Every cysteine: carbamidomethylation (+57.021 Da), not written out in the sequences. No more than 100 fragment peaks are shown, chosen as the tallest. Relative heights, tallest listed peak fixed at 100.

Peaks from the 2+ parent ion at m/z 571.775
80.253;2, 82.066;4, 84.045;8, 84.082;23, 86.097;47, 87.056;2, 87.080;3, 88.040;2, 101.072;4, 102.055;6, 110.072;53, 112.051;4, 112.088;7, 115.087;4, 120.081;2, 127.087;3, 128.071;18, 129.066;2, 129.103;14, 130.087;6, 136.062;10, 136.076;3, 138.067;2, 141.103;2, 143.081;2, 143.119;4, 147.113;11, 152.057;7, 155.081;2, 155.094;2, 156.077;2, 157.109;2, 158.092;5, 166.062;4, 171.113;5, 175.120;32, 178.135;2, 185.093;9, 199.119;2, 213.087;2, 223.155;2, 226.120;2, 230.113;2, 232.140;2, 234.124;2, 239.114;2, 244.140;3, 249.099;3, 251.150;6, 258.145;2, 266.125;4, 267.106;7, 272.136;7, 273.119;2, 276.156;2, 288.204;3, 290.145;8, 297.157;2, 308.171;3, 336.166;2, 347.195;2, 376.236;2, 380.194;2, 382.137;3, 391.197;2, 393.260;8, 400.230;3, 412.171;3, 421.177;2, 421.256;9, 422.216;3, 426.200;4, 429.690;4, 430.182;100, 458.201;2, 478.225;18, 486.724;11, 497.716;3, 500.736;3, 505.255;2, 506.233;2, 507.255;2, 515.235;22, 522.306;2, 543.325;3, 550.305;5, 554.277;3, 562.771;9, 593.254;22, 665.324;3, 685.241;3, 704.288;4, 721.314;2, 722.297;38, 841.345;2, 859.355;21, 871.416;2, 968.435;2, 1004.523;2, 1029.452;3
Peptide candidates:
* LGIHEDSTN(+0.98)R (confidence 0.99)
Chemical formula: C46H75N15O19 | Matched intensity: 67% | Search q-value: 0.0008 | Source protein: Heat shock protein HSP 90-beta (HSP90AB1, P08238) | Residues: 439-448 | Taxon: Homo sapiens
Explained peaks:
y7++: 430.18
immonium H: 110.07
immonium L/I: 86.10
y6: 722.30
y1: 175.12
y9++: 515.24
y5: 593.25
y7: 859.36
y4: 478.23
y8++: 486.72
b4: 421.26
precursor-H2O++: 562.77
a4: 393.26
y2: 290.15
immonium E-H2O: 84.05
immonium R-NH3: 112.09
y2-H2O: 272.14
immonium E: 102.06
internal IH: 251.15
b2: 171.11
b5: 550.31
y1-NH3: 158.09
y6-H2O: 704.29
a2: 143.12
internal HED: 382.14
b6: 665.32
internal GIH: 308.17
y9: 1029.45
y3: 391.20
internal IH-CO: 223.16
y7-H2O++: 421.18
immonium D: 88.04
a5: 522.31
b9: 968.44
internal IHE: 380.19
y2-NH3: 273.12
y7-H2O: 841.35
y1-H2O: 157.11
y9-H2O++: 506.23

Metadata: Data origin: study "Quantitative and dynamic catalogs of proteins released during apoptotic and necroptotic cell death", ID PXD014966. In terms of species, the sample is from Homo sapiens. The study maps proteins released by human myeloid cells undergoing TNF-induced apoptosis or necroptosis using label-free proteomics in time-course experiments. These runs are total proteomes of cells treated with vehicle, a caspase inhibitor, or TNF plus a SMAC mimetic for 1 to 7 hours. Peptides were produced with trypsin as the protease. The method of fragmentation was HCD.